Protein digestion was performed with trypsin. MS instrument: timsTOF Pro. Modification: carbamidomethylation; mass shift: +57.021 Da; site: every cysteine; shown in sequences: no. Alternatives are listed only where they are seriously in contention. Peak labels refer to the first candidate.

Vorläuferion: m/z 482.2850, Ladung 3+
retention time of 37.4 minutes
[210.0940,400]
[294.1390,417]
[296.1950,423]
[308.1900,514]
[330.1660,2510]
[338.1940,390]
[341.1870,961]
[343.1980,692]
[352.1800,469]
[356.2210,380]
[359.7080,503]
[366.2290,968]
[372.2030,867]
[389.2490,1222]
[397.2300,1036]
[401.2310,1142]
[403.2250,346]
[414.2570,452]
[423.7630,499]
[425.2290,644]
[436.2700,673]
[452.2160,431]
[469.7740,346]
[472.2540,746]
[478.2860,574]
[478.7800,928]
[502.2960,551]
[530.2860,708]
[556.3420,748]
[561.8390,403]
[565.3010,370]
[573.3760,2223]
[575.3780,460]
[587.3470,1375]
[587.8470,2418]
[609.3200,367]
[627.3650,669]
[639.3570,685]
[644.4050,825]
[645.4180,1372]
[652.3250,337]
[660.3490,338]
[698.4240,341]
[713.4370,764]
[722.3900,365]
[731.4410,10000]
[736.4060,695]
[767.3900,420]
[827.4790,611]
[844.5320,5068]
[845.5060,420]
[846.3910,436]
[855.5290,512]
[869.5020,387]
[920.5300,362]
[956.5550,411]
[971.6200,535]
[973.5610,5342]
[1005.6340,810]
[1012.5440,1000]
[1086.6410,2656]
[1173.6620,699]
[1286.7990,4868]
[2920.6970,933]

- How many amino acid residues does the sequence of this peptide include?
  14 residues long.

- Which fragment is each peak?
  389.2490 [y3 +NKK], 573.3760 [y5 +AL], 644.4050 [y6 +A], 731.4410 [y7 +S], 366.2290 [y7++], 844.5320 [y8 +L], 973.5610 [y9 +E], 1086.6410 [y10 +L], 1173.6620 [y11 +S], 587.3470 [y11++], 556.3420 [y5-NH3], 713.4370 [y7-H2O], 414.2570 [y8-NH3++], 956.5550 [y9-NH3], 478.2860 [y9-H2O++], 478.7800 [y9-NH3++], 341.1870 [b4-H2O], 330.1660 [SLE internal], 343.1980 [LSAA internal]

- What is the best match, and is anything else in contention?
  1. SAISLELSAALNKK, 0.99

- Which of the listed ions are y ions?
  y3, y5, y6, y7, y8, y9, y10 and y11.

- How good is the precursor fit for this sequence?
  The m/z calculates to 482.2838, so the error is +2.4 ppm.

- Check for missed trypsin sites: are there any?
  1 missed, following K13.

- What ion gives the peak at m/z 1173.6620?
  m/z 1173.6620 is labelled y11, which refers to the last 11 residues (SLELSAALNKK), charge 1+.